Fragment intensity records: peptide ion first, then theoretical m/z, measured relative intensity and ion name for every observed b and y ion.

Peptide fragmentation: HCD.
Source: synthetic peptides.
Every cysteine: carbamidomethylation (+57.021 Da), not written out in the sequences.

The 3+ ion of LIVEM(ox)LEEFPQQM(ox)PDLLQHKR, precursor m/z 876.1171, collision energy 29
```text
1. 175.1190: 27 (y1+)
2. 227.1754: 100 (b2+)
3. 303.2139: 13 (y2+)
4. 326.2438: 17 (b3+)
5. 397.7534: 4 (y6++)
6. 440.2728: 21 (y3+)
7. 455.2864: 10 (b4+)
8. 503.7932: 19 (y8++)
9. 568.3314: 17 (y4+)
10. 577.3110: 5 (y9++)
11. 602.3218: 13 (b5+)
12. 641.3403: 5 (y10++)
13. 681.4155: 10 (y5+)
14. 705.3695: 5 (y11++)
15. 715.4059: 5 (b6+)
16. 753.8959: 89 (y12++)
17. 794.4995: 26 (y6+)
18. 827.4301: 37 (y13++)
19. 844.4485: 5 (b7+)
20. 891.9514: 19 (y14++)
21. 956.4727: 26 (y15++)
22. 973.4911: 7 (b8+)
23. 1006.5792: 74 (y8+)
24. 1013.0148: 21 (y16++)
25. 1086.5325: 9 (y17++)
26. 1120.5594: 12 (b9+)
27. 1151.0537: 15 (y18++)
28. 1153.6146: 13 (y9+)
29. 1200.5880: 19 (y19++)
30. 1281.6732: 8 (y10+)
31. 1506.7845: 21 (y12+)
32. 1653.8530: 4 (y13+)
```

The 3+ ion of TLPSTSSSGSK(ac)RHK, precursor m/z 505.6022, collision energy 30
```text
1. 147.1128: 1 (y1+)
2. 215.1390: 11 (b2+)
3. 464.7516: 1 (y8++)
4. 508.2676: 3 (y9++)
5. 558.7914: 13 (y10++)
6. 602.3074: 23 (y11++)
7. 650.8339: 100 (y12++)
8. 754.4318: 1 (y6+)
9. 841.4639: 2 (y7+)
10. 928.4959: 1 (y8+)
11. 1015.5280: 1 (y9+)
```

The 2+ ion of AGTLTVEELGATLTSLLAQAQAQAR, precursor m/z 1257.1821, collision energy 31
```text
1. 175.1190: 23 (y1+)
2. 230.1135: 10 (b3+)
3. 246.1561: 13 (y2+)
4. 343.1976: 7 (b4+)
5. 374.2146: 13 (y3+)
6. 444.2453: 10 (b5+)
7. 445.2518: 23 (y4+)
8. 543.3137: 7 (b6+)
9. 573.3104: 23 (y5+)
10. 644.3475: 43 (y6+)
11. 672.3563: 7 (b7+)
12. 772.4060: 30 (y7+)
13. 801.3989: 17 (b8+)
14. 843.4431: 63 (y8+)
15. 914.4829: 13 (b9+)
16. 956.5272: 43 (y9+)
17. 971.5044: 7 (b10+)
18. 1042.5415: 7 (b11+)
19. 1069.6113: 27 (y10+)
20. 1143.5892: 3 (b12+)
21. 1156.6433: 47 (y11+)
22. 1370.7750: 37 (y13+)
23. 1471.8228: 50 (y14+)
24. 1542.8599: 30 (y15+)
25. 1599.8813: 100 (y16+)
26. 1712.9653: 20 (y17+)
27. 1842.0079: 13 (y18+)
28. 1971.0505: 13 (y19+)
```

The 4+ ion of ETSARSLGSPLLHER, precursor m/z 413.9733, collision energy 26
```text
1. 175.1190: 8 (y1+)
2. 221.1139: 10 (y3++)
3. 231.0975: 1 (b2+)
4. 255.4853: 4 (y6+++)
5. 277.6559: 7 (y4++)
6. 304.1616: 9 (y2+)
7. 334.1979: 4 (y5++)
8. 382.7243: 100 (y6++)
9. 422.2422: 11 (y11+++)
10. 426.2403: 11 (y7++)
11. 441.2205: 47 (y3+)
12. 445.9212: 21 (y12+++)
13. 454.7511: 33 (y8++)
14. 474.9319: 54 (y13+++)
15. 508.6145: 6 (y14+++)
16. 554.3045: 59 (y4+)
17. 554.8091: 3 (y10++)
18. 667.3886: 23 (y5+)
19. 668.3782: 7 (y12++)
20. 764.4413: 18 (y6+)
21. 851.4734: 1 (y7+)
22. 908.4948: 3 (y8+)
```

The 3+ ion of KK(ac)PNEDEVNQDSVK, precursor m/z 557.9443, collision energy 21
```text
1. 147.1128: 7 (y1+)
2. 246.1812: 2 (y2+)
3. 288.6530: 2 (y5++)
4. 299.2078: 8 (b2+)
5. 320.1767: 5 (b5++)
6. 333.2133: 4 (y3+)
7. 345.6745: 13 (y6++)
8. 377.6901: 34 (b6++)
9. 395.2087: 21 (y7++)
10. 442.2114: 66 (b7++)
11. 448.2402: 9 (y4+)
12. 459.7300: 4 (y8++)
13. 491.7456: 38 (b8++)
14. 510.3035: 2 (b4+)
15. 517.2435: 3 (y9++)
16. 548.7671: 12 (b9++)
17. 576.2988: 17 (y5+)
18. 612.7964: 6 (b10++)
19. 639.3461: 6 (b5+)
20. 670.3099: 6 (b11++)
21. 687.3126: 7 (y12++)
22. 690.3417: 100 (y6+)
23. 713.8259: 2 (b12++)
24. 754.3730: 12 (b6+)
25. 763.3601: 3 (b13++)
26. 772.3654: 3 (y13++)
27. 789.4101: 35 (y7+)
28. 883.4156: 42 (b7+)
29. 918.4527: 11 (y8+)
30. 982.4840: 8 (b8+)
31. 1033.4796: 5 (y9+)
```

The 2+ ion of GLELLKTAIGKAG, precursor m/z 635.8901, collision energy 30
```text
1. 147.0764: 20 (y2+)
2. 171.1128: 18 (b2+)
3. 275.1714: 22 (y3+)
4. 300.1554: 100 (b3+)
5. 332.1928: 55 (y4+)
6. 413.2395: 50 (b4+)
7. 429.7740: 4 (y9++)
8. 445.2769: 13 (y5+)
9. 470.2973: 50 (b9++)
10. 486.3160: 14 (y10++)
11. 516.3140: 16 (y6+)
12. 526.3235: 25 (b5+)
13. 598.3741: 68 (b12++)
14. 617.3617: 37 (y7+)
15. 745.4567: 49 (y8+)
16. 755.4662: 9 (b7+)
17. 826.5033: 26 (b8+)
18. 858.5407: 50 (y9+)
19. 939.5873: 45 (b9+)
20. 971.6248: 17 (y10+)
21. 996.6088: 20 (b10+)
22. 1124.7037: 5 (b11+)
```

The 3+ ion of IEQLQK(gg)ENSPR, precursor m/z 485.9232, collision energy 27
```text
1. 175.1190: 7 (y1+)
2. 237.1270: 1 (y4++)
3. 243.1339: 92 (b2+)
4. 272.1717: 49 (y2+)
5. 301.6483: 1 (y5++)
6. 359.2037: 51 (y3+)
7. 371.1925: 60 (b3+)
8. 422.7172: 54 (y6++)
9. 427.7402: 4 (b6++)
10. 473.2467: 100 (y4+)
11. 484.2766: 21 (b4+)
12. 486.7465: 34 (y7++)
13. 492.2614: 3 (b7++)
14. 543.2885: 63 (y8++)
15. 549.2829: 2 (b8++)
16. 602.2892: 89 (y5+)
17. 607.3178: 48 (y9++)
18. 612.3351: 13 (b5+)
19. 671.8391: 64 (y10++)
20. 844.4272: 38 (y6+)
21. 854.4730: 1 (b6+)
22. 972.4857: 19 (y7+)
23. 1085.5698: 11 (y8+)
```

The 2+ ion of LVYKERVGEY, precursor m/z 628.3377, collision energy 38
```text
1. 182.0812: 12 (y1+)
2. 213.1598: 28 (b2+)
3. 440.7298: 15 (y7++)
4. 522.2615: 9 (y8++)
5. 623.3148: 21 (y5+)
6. 752.3574: 56 (y6+)
7. 880.4523: 78 (y7+)
8. 1043.5156: 100 (y8+)
9. 1142.5841: 14 (y9+)
```

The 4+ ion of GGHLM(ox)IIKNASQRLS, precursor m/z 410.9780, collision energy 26
```text
1. 106.0499: 17 (y1+)
2. 110.0706: 17 (imm H)
3. 219.1339: 3 (y2+)
4. 252.1091: 10 (b3+)
5. 252.1505: 1 (y4++)
6. 256.6179: 8 (b5++)
7. 295.6665: 4 (y5++)
8. 313.1600: 4 (b6++)
9. 351.1954: 1 (b10+++)
10. 365.1932: 18 (b4+)
11. 369.7020: 4 (b7++)
12. 375.2350: 33 (y3+)
13. 377.2278: 3 (y10+++)
14. 380.2061: 5 (b11+++)
15. 426.2396: 4 (y11+++)
16. 433.7495: 6 (b8++)
17. 452.2540: 27 (y8++)
18. 463.9343: 1 (y12+++)
19. 474.9260: 34 (b13+++)
20. 490.7709: 24 (b9++)
21. 503.2936: 100 (y4+)
22. 508.7960: 22 (y9++)
23. 509.6206: 3 (y13+++)
24. 512.2286: 21 (b5+)
25. 512.6207: 6 (b14+++)
26. 526.2895: 25 (b10++)
27. 528.6277: 8 (y14+++)
28. 565.3380: 11 (y10++)
29. 569.8055: 3 (b11++)
30. 590.3256: 18 (y5+)
31. 625.3126: 19 (b6+)
32. 661.3628: 4 (y6+)
33. 738.3967: 14 (b7+)
34. 775.4057: 9 (y7+)
35. 866.4917: 5 (b8+)
```

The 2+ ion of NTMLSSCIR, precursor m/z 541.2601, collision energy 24
```text
1. 175.1190: 5 (y1+)
2. 216.0979: 63 (b2+)
3. 288.2030: 3 (y2+)
4. 347.1384: 28 (b3+)
5. 368.1945: 2 (y6++)
6. 433.7148: 7 (y7++)
7. 448.2337: 6 (y3+)
8. 460.2224: 10 (b4+)
9. 484.2386: 4 (y8++)
10. 535.2657: 23 (y4+)
11. 547.2545: 2 (b5+)
12. 622.2977: 100 (y5+)
13. 735.3818: 85 (y6+)
14. 866.4222: 67 (y7+)
```